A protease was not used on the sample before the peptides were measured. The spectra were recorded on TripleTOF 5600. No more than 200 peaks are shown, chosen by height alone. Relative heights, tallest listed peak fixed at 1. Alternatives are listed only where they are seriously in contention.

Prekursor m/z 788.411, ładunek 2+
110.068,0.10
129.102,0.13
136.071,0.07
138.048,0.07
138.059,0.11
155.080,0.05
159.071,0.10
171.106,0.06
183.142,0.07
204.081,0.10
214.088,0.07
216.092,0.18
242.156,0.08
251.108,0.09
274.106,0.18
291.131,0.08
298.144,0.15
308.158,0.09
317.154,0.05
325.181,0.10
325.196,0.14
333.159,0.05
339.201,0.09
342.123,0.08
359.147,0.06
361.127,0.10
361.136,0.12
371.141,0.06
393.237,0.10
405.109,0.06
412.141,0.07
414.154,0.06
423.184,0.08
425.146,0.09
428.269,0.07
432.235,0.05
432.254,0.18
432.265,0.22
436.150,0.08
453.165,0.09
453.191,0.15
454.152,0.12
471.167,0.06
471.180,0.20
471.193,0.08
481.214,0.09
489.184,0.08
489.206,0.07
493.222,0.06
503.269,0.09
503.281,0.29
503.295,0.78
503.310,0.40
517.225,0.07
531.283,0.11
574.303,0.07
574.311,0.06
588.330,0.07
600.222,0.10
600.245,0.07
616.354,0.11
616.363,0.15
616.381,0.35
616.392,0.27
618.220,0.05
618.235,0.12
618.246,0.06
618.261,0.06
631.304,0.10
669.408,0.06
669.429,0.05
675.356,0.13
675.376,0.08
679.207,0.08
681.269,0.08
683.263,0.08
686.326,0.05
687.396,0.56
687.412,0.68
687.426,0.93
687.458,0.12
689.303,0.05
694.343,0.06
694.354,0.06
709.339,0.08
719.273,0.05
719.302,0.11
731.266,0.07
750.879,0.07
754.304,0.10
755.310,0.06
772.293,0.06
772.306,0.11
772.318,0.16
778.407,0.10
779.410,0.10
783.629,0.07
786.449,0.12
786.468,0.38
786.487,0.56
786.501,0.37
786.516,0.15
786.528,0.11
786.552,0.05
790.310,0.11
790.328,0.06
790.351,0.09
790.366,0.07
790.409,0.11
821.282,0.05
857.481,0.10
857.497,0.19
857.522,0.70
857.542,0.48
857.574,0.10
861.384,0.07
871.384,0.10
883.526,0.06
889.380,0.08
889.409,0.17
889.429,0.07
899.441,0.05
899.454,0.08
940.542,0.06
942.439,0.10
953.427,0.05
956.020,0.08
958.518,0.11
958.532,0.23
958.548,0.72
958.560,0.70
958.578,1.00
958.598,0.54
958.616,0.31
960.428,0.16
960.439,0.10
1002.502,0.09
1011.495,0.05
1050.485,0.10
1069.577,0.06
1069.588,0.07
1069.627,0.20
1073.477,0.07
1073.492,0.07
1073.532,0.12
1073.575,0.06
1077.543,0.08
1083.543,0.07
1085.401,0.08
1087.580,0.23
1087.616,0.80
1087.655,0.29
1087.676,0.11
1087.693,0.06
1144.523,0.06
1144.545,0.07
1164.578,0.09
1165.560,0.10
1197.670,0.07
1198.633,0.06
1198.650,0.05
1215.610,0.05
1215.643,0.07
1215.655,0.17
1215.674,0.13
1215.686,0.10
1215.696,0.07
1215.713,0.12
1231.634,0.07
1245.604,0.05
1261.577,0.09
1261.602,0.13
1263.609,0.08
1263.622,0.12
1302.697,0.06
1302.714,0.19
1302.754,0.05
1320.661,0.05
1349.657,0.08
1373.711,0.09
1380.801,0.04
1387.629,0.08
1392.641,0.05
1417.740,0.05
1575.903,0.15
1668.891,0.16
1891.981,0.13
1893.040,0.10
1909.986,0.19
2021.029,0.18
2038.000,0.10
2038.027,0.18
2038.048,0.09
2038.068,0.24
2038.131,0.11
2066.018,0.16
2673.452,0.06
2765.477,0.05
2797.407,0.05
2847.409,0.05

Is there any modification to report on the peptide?
No.

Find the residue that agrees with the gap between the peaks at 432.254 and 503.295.
The gap amounts to 71.041; the matching residue is alanine (A) at residue mass 71.037.

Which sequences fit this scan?
TGDSQETAVAIASRLG
Conf.: near certain, 99%

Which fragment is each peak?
{"159.071": "b2", "274.106": "b3", "361.136": "b4", "428.269": "int(IASR)", "432.254": "y4", "471.180": "b5-H2O", "489.206": "b5", "503.295": "y5", "600.222": "b6-H2O", "616.381": "y6", "618.235": "b6", "669.408": "y7-H2O", "687.412": "y7", "694.343": "b14++", "719.302": "b7", "750.879": "b15++", "772.306": "b8-H2O", "779.410": "precursor-H2O++", "786.487": "y8", "790.310": "b8", "857.522": "y9", "871.384": "b9-H2O", "889.409": "b9", "940.542": "y10-H2O", "942.439": "b10-H2O", "958.560": "y10", "960.428": "b10", "1069.627": "y11-H2O", "1073.532": "b11", "1087.616": "y11", "1144.545": "b12", "1197.670": "y12-H2O", "1198.650": "y12-NH3", "1215.674": "y12", "1302.714": "y13", "1417.740": "y14"}

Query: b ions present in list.
b2, b3, b4, b5, b6, b7, b8, b9, b10, b11, b12, b14 and b15.

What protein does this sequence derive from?
Calcium-transporting ATPase type 2C member 1 (ATP2C1, P98194), residues 570 to 585.